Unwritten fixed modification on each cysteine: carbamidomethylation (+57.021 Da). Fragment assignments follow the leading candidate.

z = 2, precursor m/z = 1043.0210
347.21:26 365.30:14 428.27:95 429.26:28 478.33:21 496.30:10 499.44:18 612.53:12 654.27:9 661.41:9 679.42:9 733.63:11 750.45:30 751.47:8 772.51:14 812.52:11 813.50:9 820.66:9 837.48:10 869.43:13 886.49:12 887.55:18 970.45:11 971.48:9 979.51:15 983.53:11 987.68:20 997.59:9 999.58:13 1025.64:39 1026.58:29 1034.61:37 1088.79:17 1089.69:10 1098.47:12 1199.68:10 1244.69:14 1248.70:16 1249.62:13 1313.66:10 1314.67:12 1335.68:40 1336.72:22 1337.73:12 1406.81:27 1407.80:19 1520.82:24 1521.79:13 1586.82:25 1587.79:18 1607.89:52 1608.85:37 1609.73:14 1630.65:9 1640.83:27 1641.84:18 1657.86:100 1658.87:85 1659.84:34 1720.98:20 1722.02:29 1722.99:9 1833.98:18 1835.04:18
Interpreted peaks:
428.27 y(4)
499.44 y(5) +A
612.53 y(6) +L
772.51 y(7) +C
886.49 y(8) +N
987.68 y(9) +T
1088.79 y(10) +T
1248.70 y(11) +C
1335.68 y(12) +S
1406.81 y(13) +A
1520.82 y(14) +N
1607.89 y(15) +S
1720.98 y(16) +I
1833.98 y(17) +I
365.30 b(3) +HNI
478.33 b(4) +I
679.42 b(6) +SN
750.45 b(7) +A
837.48 b(8) +S
997.59 b(9) +C
1098.47 b(10) +T
1199.68 b(11) +T
1313.66 b(12) +N
1586.82 b(14) +CL
1657.86 b(15) +A
347.21 b(3)-H2O
661.41 b(6)-H2O
979.51 b(9)-H2O
1640.83 b(15)-NH3
429.26 y(4) M+1
751.47 b(7) M+1
1089.69 y(10) M+1
1249.62 y(11) M+1
1336.72 y(12) M+1
1407.80 y(13) M+1
1521.79 y(14) M+1
1587.79 b(14) M+1
1608.85 y(15) M+1
1641.84 b(15)-NH3 M+1
1658.87 b(15) M+1
1835.04 y(17) M+1
Ranking:
- HNIISNASCTTNCLAPLAK (99%)
Modified residues: only the fixed ones | Elemental formula: C86H145N27O29S2 | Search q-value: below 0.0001 | Protein: Glyceraldehyde-3-phosphate dehydrogenase (H641_06730, U1EWK7) | Protein positions: 145-163 | Organism: Cutibacterium granulosum | Precursor neutral mass: 2084.027 Da

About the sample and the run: Sample from Cutibacterium granulosum DSM 20700. Proteolysis was carried out with trypsin. The instrument was Orbitrap Fusion Lumos, and the fragmentation method was CID. Fragment m/z values are accurate only to about 0.5.